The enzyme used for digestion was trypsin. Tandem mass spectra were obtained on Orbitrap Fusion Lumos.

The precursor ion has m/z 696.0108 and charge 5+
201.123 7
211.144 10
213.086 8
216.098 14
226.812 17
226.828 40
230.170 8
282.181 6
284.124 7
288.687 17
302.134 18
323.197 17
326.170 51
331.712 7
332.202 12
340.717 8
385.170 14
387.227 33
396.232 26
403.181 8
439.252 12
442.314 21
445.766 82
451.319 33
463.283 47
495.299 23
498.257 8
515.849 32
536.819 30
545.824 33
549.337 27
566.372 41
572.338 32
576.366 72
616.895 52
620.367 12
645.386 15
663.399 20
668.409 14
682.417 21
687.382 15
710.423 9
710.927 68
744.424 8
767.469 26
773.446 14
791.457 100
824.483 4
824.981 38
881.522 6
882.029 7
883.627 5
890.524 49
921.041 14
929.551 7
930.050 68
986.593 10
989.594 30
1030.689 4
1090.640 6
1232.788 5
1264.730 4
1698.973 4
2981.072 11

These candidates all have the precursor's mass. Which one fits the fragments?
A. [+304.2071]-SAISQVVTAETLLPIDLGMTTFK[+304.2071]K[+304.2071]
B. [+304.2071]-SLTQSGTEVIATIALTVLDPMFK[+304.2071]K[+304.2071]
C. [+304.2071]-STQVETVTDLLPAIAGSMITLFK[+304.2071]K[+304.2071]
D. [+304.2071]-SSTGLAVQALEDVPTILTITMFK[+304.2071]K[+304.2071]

Answer: A
Compare the matched b and y ions: 23 for A, 5 for B, 5 for C and 5 for D.

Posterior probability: 99%
Ion assignments:
201.123	internal IS
211.144	internal LP
216.098	internal SQ
284.124	internal TAE-H2O
302.134	internal TAE
326.170	internal PID
403.181	internal TAET
439.252	internal LPID
442.314	y2^2
451.319	y1
463.283	b2
515.849	y3^2
566.372	y4^2
576.366	b3
616.895	y5^2
620.367	y11^3
645.386	b4-H2O
663.399	b4
682.417	y6^2
710.927	y7^2
767.469	y8^2
773.446	b5-H2O
791.457	b5
824.981	y9^2
881.522	y10^2
882.029	y10^2+i
883.627	y2
890.524	b6
921.041	y11-H2O^2
930.050	y11^2
986.593	y12^2
989.594	b7
1030.689	y3
1090.640	b8
1232.788	y5